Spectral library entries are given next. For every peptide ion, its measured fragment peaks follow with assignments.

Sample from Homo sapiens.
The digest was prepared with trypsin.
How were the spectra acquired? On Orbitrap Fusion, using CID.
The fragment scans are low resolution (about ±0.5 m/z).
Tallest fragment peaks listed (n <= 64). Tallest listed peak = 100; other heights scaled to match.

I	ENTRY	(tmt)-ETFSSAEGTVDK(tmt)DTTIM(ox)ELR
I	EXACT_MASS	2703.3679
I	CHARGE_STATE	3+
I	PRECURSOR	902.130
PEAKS
288.28 <1>
587.41 <1>
638.12 <2>
644.41 <7>
645.31 <1>
676.48 <6>
695.72 <2>
734.06 <2>
815.44 <3>
830.48 <2>
848.73 <2>
852.07 <3> "b(6)"
855.99 <2>
861.41 <1>
862.60 <3> "y(13)^2"
866.29 <4>
869.96 <2>
874.94 <7>
879.14 <3> "y(7)"
880.95 <100>
884.22 <2>
887.42 <2>
890.06 <1>
893.00 <2>
913.46 <7> "b(13)^2"
981.14 <2> "b(7)"
1014.41 <1>
1020.74 <1>
1047.53 <1>
1056.59 <1>
1070.89 <1>
1078.34 <1>
1101.80 <1>
1112.34 <1>
1141.32 <1>
1142.40 <2>
1173.57 <2>
1177.09 <5>
1199.68 <1>
1206.12 <1>
1208.95 <4> "b(18)^2"
1233.55 <2>
1238.29 <1>
1241.64 <2>
1242.36 <2>
1243.45 <4>
1265.73 <2>
1271.17 <1>
1273.80 <1>
1274.65 <2>
1275.61 <2>
1353.52 <5> "b(11)"
1354.51 <2> "b(11) M+1"
1644.93 <1>
$$$$
Match confidence: 0.99

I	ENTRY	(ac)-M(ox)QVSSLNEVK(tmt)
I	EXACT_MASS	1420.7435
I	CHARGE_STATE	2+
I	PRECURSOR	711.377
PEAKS
230.22 <7>
318.18 <10> "b(2)"
376.32 <100> "y(1)"
377.24 <11> "y(1) M+1"
389.25 <6> "a(3)"
417.25 <30> "b(3)"
475.38 <44> "y(2)"
485.36 <10>
497.56 <10>
504.26 <24> "b(4)"
548.20 <5>
555.26 <8>
573.28 <9> "b(5)-H2O"
598.43 <7>
604.46 <18> "y(3)"
607.95 <15> "y(9)-H2O^2"
616.92 <35> "y(9)^2"
620.81 <8>
630.38 <6>
635.39 <7>
639.28 <10>
652.23 <6>
653.37 <5>
654.56 <5>
657.40 <7>
658.22 <6>
664.82 <6>
667.35 <7>
668.69 <18>
670.03 <6>
676.19 <70>
679.19 <16>
679.88 <21>
680.73 <6>
681.64 <7>
683.24 <16>
684.58 <20>
686.28 <55> "b(6)-H2O"
687.51 <13>
690.13 <100>
693.33 <33>
695.63 <23>
696.92 <10>
699.26 <29>
700.31 <12>
701.15 <13>
702.49 <52> "prec-H2O^2"
718.38 <39> "y(4)"
722.35 <6>
770.39 <18>
831.43 <13> "y(5)"
870.23 <6>
918.46 <21> "y(6)"
942.64 <6>
947.24 <36> "b(8)"
948.46 <13>
987.12 <13>
988.30 <17>
989.58 <7>
1005.35 <40> "y(7)"
1029.15 <6>
1046.66 <84> "b(9)"
1263.41 <7>
1264.45 <7>
$$$$
Match confidence: 0.99